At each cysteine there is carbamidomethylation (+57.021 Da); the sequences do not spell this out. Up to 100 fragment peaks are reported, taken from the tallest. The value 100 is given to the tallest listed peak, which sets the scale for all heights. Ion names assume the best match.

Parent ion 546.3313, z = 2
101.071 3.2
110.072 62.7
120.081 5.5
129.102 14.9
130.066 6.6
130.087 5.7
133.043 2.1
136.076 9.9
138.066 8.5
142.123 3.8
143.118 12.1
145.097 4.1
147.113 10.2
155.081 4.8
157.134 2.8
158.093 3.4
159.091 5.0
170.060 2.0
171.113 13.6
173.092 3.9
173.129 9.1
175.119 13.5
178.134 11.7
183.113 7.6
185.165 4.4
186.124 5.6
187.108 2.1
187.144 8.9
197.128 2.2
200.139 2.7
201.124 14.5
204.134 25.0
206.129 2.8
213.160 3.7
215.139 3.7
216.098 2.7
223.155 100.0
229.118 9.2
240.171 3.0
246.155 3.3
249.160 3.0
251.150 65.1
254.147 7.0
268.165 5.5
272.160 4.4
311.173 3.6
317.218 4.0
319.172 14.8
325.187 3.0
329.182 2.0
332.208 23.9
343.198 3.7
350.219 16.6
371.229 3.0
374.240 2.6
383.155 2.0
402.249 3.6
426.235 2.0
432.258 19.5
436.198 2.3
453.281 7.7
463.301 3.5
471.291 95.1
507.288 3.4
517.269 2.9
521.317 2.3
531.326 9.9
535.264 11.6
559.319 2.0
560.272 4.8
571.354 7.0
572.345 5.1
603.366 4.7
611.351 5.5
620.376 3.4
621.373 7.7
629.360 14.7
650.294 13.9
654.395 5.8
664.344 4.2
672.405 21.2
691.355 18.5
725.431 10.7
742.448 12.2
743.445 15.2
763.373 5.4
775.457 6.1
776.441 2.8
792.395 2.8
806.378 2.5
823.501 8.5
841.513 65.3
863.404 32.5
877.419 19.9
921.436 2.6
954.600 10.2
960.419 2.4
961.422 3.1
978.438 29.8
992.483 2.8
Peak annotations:
- 147.11: y(1)
- 204.13: y(2)
- 317.22: y(3)
- 374.24: y(4)
- 471.29: y(5)
- 572.35: y(6)
- 629.36: y(7)
- 742.45: y(8)
- 841.51: y(9)
- 954.60: y(10)
- 251.15: b(2)
- 350.22: b(3)
- 463.30: b(4)
- 621.37: b(6)
- 129.10: y(1)-H2O
- 130.09: y(1)-NH3
- 186.12: y(2)-H2O
- 187.11: y(2)-NH3
- 611.35: y(7)-H2O
- 823.50: y(9)-H2O
- 332.21: b(3)-H2O
- 603.37: b(6)-H2O
- 223.16: a(2)
- 143.12: internal IG-CO
- 155.08: internal PG
- 171.11: internal IG
- 185.17: internal IV-CO
- 213.16: internal IV
- 268.17: internal PGI
- 272.16: internal IGT
- 325.19: internal PGIG
- 371.23: internal VIGT
- 110.07: imm(H)
Hits:
#1 HIVIGTPGIGK	99%
Modified residues: none
Theoretical neutral mass: 1090.6499 Da
Mass error: -1.7 ppm
Bonds covered: 10 of 10
Residues the ladder does not order: none

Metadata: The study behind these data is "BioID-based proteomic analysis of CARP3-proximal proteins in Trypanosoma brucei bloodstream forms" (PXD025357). This one is from Trypanosoma brucei. Experimental condition: material: cells; time: bloodstream form. The proteins underwent trypsin digestion. The instrument in this experiment was Q Exactive. Processing: isotope clusters collapsed and converted to charge 1; other peaks left as measured.